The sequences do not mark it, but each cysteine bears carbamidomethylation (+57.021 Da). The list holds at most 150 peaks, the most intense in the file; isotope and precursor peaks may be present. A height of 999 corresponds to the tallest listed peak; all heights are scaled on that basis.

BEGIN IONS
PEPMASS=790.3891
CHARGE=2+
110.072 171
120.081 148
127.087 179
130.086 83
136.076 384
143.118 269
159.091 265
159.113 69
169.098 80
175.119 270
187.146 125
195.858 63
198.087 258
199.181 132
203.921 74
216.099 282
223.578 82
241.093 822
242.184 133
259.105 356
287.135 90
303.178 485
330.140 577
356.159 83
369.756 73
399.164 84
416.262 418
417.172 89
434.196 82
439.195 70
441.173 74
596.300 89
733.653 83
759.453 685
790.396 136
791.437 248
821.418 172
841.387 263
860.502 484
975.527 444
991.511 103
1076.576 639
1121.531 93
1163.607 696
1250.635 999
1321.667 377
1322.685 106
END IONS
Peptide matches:
- (+43.01)-SQASSTDTPFVIAGR 85%
Mods: carbamylation on the N-terminus
Precursor mass error: -0.1 ppm
Bonds covered: 10 of 14
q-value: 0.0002
Neutral mass: 1578.764 Da
Order taken from the database: S1-Q2, P9-V11, A13-G14
Marked peaks: {"175.119": "y1", "303.178": "y3", "416.262": "y4", "759.453": "y7", "860.502": "y8", "975.527": "y9", "1076.576": "y10", "1163.607": "y11", "1250.635": "y12", "1321.667": "y13", "259.105": "b2", "330.140": "b3", "417.172": "b4", "241.093": "b2-H2O", "399.164": "b4-H2O", "790.396": "precursor++", "287.135": "internal QAS", "120.081": "immonium F"}

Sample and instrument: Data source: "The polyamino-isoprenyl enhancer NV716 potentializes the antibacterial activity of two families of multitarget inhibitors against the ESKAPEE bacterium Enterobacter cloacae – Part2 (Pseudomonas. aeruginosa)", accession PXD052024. Species sampled: Pseudomonas aeruginosa BWHPSA046. Sample details: strain: PAO1; material: total cell lysate; extract: streptavidin enrichment of desthiobiotin-clicked proteins. Proteins were subjected to digestion with trypsin. MS instrument: Q Exactive Plus. Fragment m/z values are singly charged equivalents where a charge could be assigned, and as recorded otherwise.